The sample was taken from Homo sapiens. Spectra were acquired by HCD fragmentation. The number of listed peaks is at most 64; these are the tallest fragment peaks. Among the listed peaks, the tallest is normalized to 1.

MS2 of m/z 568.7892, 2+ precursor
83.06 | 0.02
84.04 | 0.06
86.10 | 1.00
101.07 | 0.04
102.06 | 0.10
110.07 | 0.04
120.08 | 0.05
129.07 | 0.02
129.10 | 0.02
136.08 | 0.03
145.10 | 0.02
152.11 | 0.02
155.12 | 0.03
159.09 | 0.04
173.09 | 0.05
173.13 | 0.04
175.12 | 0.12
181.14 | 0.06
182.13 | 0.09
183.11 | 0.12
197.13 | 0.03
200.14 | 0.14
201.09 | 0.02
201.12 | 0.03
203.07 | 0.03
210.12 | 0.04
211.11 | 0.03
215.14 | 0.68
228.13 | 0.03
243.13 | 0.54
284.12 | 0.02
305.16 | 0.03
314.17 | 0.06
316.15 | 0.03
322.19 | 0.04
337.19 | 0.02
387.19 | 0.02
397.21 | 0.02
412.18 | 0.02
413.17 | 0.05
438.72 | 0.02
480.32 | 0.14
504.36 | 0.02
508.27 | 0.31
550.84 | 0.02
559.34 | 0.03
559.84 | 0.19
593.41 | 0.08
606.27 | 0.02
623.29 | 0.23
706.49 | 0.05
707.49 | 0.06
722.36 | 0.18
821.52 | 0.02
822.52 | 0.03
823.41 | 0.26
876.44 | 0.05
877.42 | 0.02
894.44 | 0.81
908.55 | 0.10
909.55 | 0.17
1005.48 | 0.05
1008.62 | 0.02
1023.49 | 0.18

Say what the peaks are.
y(1) +R 175.12, y(2) +F 322.19, y(3) +W 508.27, y(4) +D 623.29, y(5) +V 722.36, y(6) +T 823.41, y(7) +A 894.44, y(8) +E 1023.49, b(2) +LE 243.13, b(3) +A 314.17, y(2)-17 305.16, y(4)-17 606.27, y(7)-18 876.44, y(7)-17 877.42, y(7)-18^2 438.72, y(8)-18 1005.48, b(4)-18 397.21, a(2) 215.14, internal AT-28 145.10, internal AT 173.09, internal TV-28 173.13, internal TV-18 183.11, internal EA 201.09, internal TV 201.12, internal TVD 316.15, internal ATVD 387.19, imm E-18 84.04, imm L/I 86.10, imm E 102.06, imm F 120.08, imm W 159.09

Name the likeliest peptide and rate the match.
LEATVDWFR
Match confidence: high
Alternatives: none

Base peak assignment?
What appears at m/z 86.10 is imm L/I, namely the immonium ion of leucine or isoleucine.